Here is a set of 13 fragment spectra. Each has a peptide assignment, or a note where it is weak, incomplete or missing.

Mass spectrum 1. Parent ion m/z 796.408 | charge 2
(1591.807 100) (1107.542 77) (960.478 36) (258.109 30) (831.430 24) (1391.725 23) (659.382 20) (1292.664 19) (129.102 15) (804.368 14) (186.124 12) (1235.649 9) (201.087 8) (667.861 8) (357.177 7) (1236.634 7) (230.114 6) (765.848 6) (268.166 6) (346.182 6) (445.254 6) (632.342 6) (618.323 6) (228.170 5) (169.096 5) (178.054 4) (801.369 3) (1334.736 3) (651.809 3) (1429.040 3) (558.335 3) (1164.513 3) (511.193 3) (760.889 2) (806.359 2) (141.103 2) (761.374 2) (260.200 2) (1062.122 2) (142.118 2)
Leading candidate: no confident match

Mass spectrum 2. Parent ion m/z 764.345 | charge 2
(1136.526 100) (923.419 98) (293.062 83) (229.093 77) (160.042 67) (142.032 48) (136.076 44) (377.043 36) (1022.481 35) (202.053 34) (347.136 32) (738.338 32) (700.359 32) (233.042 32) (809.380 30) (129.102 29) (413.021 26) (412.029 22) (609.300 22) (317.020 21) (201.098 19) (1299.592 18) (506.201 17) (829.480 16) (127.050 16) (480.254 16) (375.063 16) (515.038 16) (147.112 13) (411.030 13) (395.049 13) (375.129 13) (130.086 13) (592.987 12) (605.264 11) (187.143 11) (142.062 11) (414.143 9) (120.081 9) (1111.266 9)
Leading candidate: [+57.0215]-NGYNVNAEESAFR
Certainty: likely, 65%
Close rivals: none of these (long shot, 35%)
Fragment assignments:
480.254 y4
609.300 y5 +E
738.338 y6 +E
809.380 y7 +A
923.419 y8 +N
1022.481 y9 +V
1136.526 y10 +N
1299.592 y11 +Y
229.093 b2 +[+57.0215]-NG
506.201 b4 +YN
605.264 b5 +V
375.129 b3-NH3
201.098 a2
120.081 immonium F
136.076 immonium Y

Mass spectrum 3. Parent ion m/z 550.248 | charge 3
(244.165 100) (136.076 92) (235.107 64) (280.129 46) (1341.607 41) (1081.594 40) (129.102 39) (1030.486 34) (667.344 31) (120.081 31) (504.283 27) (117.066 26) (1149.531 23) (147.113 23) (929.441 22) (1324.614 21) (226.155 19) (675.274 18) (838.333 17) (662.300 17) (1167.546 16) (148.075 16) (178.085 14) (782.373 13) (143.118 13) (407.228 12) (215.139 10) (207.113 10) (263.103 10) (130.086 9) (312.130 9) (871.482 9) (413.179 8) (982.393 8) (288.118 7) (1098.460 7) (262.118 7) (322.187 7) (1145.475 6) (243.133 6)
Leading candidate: [+57.0215]-SYSSHTFDYPYPK
Certainty: likely, 65%
Close rivals: none of these (long shot, 35%)
Fragment assignments:
147.113 y1 +K
244.165 y2 +P
407.228 y3 +Y
504.283 y4 +P
667.344 y5 +Y
782.373 y6 +D
929.441 y7 +F
1030.486 y8 +T
1167.546 y9 +H
1341.607 y11 +SS
982.393 b8
129.102 y1-H2O
130.086 y1-NH3
226.155 y2-H2O
1149.531 y9-H2O
662.300 y11-H2O++
117.066 a1
280.129 a2
235.107 internal FD-CO
263.103 internal FD
312.130 internal SSH
413.179 internal SSHT
120.081 immonium F
136.076 immonium Y

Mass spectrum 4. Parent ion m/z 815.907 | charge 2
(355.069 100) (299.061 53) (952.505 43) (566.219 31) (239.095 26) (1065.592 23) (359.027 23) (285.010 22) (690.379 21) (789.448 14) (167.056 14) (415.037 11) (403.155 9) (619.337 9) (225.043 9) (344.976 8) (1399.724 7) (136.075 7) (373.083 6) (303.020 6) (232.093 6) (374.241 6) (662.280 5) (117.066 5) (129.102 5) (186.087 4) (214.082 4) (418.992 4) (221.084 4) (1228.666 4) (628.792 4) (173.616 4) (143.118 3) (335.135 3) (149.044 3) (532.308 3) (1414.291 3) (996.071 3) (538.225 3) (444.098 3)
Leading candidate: [+57.0215]-SSGNYIYVASGTGGLK
Certainty: likely, 65%
Close rivals: none of these (long shot, 35%)
Fragment assignments:
374.241 y4
532.308 y6 +GT
619.337 y7 +S
690.379 y8 +A
789.448 y9 +V
952.505 y10 +Y
1065.592 y11 +I
1228.666 y12 +Y
1399.724 y14 +GN
232.093 b2 +[+57.0215]-SS
403.155 b4 +GN
566.219 b5 +Y
129.102 y1-H2O
214.082 b2-H2O
662.280 b6-NH3
117.066 a1
538.225 a5
335.135 internal GNY
136.075 immonium Y

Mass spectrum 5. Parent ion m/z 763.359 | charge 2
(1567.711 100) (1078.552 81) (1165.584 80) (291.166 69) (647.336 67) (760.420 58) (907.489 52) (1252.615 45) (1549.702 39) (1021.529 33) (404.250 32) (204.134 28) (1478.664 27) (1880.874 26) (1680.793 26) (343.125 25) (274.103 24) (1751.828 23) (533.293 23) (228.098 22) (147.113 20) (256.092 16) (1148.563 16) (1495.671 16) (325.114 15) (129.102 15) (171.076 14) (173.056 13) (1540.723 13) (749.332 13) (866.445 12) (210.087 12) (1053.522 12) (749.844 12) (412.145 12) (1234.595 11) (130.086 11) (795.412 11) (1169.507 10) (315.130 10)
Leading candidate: [+27.9949]-SGTSSGNFLNELSGK
Certainty: toss-up, 45%
Close rivals: S[+27.9949]GTSSGNFLNELSGK (toss-up, 40%); none of these (long shot, 15%)
These differ only in where the modification sits.
Fragment assignments under the best match:
147.113 y1 +K
204.134 y2 +G
291.166 y3 +S
404.250 y4 +L
533.293 y5 +E
647.336 y6 +N
760.420 y7 +L
907.489 y8 +F
1021.529 y9 +N
1078.552 y10 +G
1165.584 y11 +S
1252.615 y12 +S
173.056 b2 +[+27.9949]-SG
274.103 b3 +T
129.102 y1-H2O
130.086 y1-NH3
1148.563 y11-NH3
1234.595 y12-H2O
256.092 b3-H2O
343.125 b4-H2O

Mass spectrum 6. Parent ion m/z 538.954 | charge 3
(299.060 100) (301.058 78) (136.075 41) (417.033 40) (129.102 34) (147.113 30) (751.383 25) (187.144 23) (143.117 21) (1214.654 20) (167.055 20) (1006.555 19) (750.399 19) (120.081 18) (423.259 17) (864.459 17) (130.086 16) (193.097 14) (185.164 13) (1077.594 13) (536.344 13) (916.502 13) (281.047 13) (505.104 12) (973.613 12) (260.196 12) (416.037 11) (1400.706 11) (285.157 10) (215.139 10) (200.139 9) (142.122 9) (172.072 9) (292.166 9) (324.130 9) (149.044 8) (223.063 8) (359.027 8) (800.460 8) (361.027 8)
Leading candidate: LTADHAGAENVIYLK
Certainty: near certain, 99%
Formula: C72H115N19O23
Bond coverage: 9 of 14
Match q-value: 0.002
Order not shown by the fragments: A3-D4, G7-V11
Fragment assignments:
147.113 y1 +K
260.196 y2 +L
423.259 y3 +Y
536.344 y4 +I
1006.555 y9
1077.594 y10 +A
1214.654 y11 +H
1400.706 y13 +AD
751.383 y14++ +T
215.139 b2 +LT
129.102 y1-H2O
130.086 y1-NH3
187.144 a2
324.130 internal ADH
136.075 immonium Y

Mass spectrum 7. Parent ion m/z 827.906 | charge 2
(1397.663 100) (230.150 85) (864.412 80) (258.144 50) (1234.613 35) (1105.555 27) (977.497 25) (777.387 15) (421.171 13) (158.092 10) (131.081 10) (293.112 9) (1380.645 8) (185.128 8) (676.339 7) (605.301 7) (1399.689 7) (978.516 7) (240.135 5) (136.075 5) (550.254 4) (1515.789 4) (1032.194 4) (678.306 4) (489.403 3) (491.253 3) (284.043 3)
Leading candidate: [+57.0215]-TVYEQISTANTNTR
Certainty: toss-up, 60%
Close rivals: none of these (toss-up, 40%)
Fragment assignments:
491.253 y4
605.301 y5 +N
676.339 y6 +A
777.387 y7 +T
864.412 y8 +S
977.497 y9 +I
1105.555 y10 +Q
1234.613 y11 +E
1397.663 y12 +Y
258.144 b2 +[+57.0215]-TV
550.254 b4 +YE
678.306 b5 +Q
158.092 y1-NH3
1380.645 y12-NH3
240.135 b2-H2O
131.081 a1
230.150 a2
293.112 internal YE
421.171 internal YEQ
136.075 immonium Y

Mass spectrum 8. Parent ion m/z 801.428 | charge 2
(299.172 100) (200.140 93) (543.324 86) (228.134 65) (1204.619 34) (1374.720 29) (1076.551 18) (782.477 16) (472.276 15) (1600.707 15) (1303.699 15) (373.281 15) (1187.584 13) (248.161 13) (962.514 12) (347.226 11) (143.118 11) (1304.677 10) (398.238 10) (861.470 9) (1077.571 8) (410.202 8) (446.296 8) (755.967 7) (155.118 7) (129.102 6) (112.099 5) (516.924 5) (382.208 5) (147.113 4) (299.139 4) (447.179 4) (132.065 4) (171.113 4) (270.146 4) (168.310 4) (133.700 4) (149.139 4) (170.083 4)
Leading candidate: [+57.0215]-AVAVQNTNTAEVVTK
Certainty: likely, 65%
Close rivals: none of these (long shot, 35%)
Fragment assignments:
147.113 y1 +K
248.161 y2 +T
347.226 y3 +V
446.296 y4 +V
861.470 y8
962.514 y9 +T
1076.551 y10 +N
1204.619 y11 +Q
1303.699 y12 +V
1374.720 y13 +A
228.134 b2 +[+57.0215]-AV
299.172 b3 +A
398.238 b4 +V
129.102 y1-H2O
1187.584 y11-NH3
200.140 a2
143.118 internal VA-CO
171.113 internal VA

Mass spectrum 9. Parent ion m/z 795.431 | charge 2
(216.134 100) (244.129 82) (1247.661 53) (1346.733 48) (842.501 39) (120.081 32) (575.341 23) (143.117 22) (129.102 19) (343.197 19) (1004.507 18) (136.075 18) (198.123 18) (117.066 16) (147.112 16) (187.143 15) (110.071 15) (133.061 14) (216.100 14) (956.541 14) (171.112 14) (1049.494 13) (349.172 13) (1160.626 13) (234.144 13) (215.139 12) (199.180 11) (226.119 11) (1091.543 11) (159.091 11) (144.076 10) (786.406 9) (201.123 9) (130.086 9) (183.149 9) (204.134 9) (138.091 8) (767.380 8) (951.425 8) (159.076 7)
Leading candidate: [+57.0215]-SVVSGFNPAVLIDSK
Certainty: likely, 65%
Close rivals: none of these (long shot, 35%)
Fragment assignments:
147.112 y1 +K
234.144 y2 +S
349.172 y3 +D
575.341 y5 +LI
842.501 y8 +PAV
956.541 y9 +N
1160.626 y11 +GF
1247.661 y12 +S
1346.733 y13 +V
244.129 b2 +[+57.0215]-SV
343.197 b3 +V
129.102 y1-H2O
130.086 y1-NH3
226.119 b2-H2O
117.066 a1
216.134 a2
143.117 internal AV-CO
171.112 internal AV
120.081 immonium F

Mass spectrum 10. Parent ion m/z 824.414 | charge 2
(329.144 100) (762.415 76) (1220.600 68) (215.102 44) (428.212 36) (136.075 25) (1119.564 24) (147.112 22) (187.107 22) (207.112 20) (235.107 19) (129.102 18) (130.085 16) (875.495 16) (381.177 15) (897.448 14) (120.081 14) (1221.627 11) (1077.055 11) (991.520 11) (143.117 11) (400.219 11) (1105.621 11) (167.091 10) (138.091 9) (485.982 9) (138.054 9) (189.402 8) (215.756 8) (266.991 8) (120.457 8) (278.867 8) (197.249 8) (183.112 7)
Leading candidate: [+27.9949]-SVNVTEDLPGKDFAK
Certainty: toss-up, 60%
Close rivals: S[+27.9949]VNVTEDLPGKDFAK (long shot, 25%); none of these (long shot, 15%)
These differ only in where the modification sits.
Fragment assignments under the best match:
147.112 y1 +K
762.415 y7
875.495 y8 +L
1119.564 y10 +ED
1220.600 y11 +T
215.102 b2 +[+27.9949]-SV
329.144 b3 +N
428.212 b4 +V
129.102 y1-H2O
130.085 y1-NH3
187.107 a2
400.219 a4
120.081 immonium F

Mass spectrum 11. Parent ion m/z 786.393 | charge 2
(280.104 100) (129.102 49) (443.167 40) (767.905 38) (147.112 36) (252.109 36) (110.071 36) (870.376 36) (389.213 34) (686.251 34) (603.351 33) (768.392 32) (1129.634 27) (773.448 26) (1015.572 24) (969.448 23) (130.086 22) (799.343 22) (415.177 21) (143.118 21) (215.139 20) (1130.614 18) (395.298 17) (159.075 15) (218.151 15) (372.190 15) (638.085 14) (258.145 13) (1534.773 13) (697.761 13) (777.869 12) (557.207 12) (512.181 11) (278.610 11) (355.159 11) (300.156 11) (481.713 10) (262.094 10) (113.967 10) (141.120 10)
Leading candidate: [+27.9949]-NHYNELAVTLNQK
Certainty: very likely, 85%
Close rivals: none of these (long shot, 15%)
Formula: C68H106N20O23
Bond coverage: 9 of 12
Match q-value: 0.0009
Order not shown by the fragments: N1-H2, T9-L10, N11-Q12
Fragment assignments:
147.112 y1 +K
389.213 y3 +NQ
603.351 y5 +TL
773.448 y7 +AV
1015.572 y9 +EL
1129.634 y10 +N
280.104 b2 +[+27.9949]-NH
443.167 b3 +Y
557.207 b4 +N
686.251 b5 +E
799.343 b6 +L
870.376 b7 +A
969.448 b8 +V
129.102 y1-H2O
130.086 y1-NH3
258.145 y2-NH3
372.190 y3-NH3
262.094 b2-H2O
252.109 a2
415.177 a3
777.869 p-NH3++
215.139 internal TL
110.071 immonium H

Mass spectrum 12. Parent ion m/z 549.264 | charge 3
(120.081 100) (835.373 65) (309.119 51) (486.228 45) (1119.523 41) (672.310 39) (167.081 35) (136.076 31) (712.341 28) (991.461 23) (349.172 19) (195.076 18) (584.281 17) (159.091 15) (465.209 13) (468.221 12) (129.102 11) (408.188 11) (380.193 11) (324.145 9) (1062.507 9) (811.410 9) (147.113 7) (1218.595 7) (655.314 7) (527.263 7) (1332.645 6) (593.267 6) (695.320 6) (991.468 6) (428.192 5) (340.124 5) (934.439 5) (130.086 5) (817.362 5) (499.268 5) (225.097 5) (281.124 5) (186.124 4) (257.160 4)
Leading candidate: FS[-18.0106]PNVGAGVYWHSDK
Certainty: very likely, 85%
Close rivals: none of these (long shot, 15%)
Formula: C77H104N20O21
Bond coverage: 11 of 14
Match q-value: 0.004
Order not shown by the fragments: F1-P3, S13-D14
Fragment assignments:
147.113 y1 +K
349.172 y3 +SD
486.228 y4 +H
672.310 y5 +W
835.373 y6 +Y
934.439 y7 +V
991.461 y8 +G
1062.507 y9 +A
1119.523 y10 +G
1218.595 y11 +V
1332.645 y12 +N
428.192 b4
527.263 b5 +V
584.281 b6 +G
655.314 b7 +A
712.341 b8 +G
811.410 b9 +V
129.102 y1-H2O
130.086 y1-NH3
468.221 y4-H2O
817.362 y6-H2O
695.320 b8-NH3
499.268 a5
167.081 internal S[-18.0106]P
225.097 internal HS
281.124 internal S[-18.0106]PN
324.145 internal WH
340.124 internal HSD
380.193 internal S[-18.0106]PNV
120.081 immonium F
136.076 immonium Y
159.091 immonium W

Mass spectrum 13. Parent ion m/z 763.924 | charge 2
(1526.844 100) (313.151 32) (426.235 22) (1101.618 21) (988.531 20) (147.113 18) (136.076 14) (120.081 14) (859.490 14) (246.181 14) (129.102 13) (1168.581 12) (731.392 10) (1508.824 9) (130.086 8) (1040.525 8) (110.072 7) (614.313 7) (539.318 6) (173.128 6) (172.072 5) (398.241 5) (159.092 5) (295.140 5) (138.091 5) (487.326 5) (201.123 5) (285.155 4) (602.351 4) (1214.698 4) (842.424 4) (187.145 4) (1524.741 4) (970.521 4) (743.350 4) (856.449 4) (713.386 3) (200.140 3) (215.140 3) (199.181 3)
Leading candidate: [+27.9949]-IGNLLEKEDQIVK
Certainty: very likely, 90%
Formula: C67H115N17O23
Bond coverage: 10 of 12
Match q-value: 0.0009
Order not shown by the fragments: I1-N3
Fragment assignments:
147.113 y1 +K
246.181 y2 +V
487.326 y4 +QI
602.351 y5 +D
731.392 y6 +E
859.490 y7 +K
988.531 y8 +E
1101.618 y9 +L
1214.698 y10 +L
313.151 b3 +[+27.9949]-IGN
426.235 b4 +L
539.318 b5 +L
1040.525 b9
1168.581 b10 +Q
129.102 y1-H2O
130.086 y1-NH3
713.386 y6-H2O
970.521 y8-H2O
295.140 b3-H2O
285.155 a3
398.241 a4
1526.844 p
172.072 internal GN

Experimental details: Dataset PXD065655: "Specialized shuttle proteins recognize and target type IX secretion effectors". The sample analysed here came from Flavobacterium johnsoniae. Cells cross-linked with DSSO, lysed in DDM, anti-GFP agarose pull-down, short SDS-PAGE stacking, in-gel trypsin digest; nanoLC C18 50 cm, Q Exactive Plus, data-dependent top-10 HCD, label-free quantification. The peptides come from proteins digested with trypsin. The instrument used was Q Exactive Plus. Charge deconvolution was applied to those fragments whose charge was readable.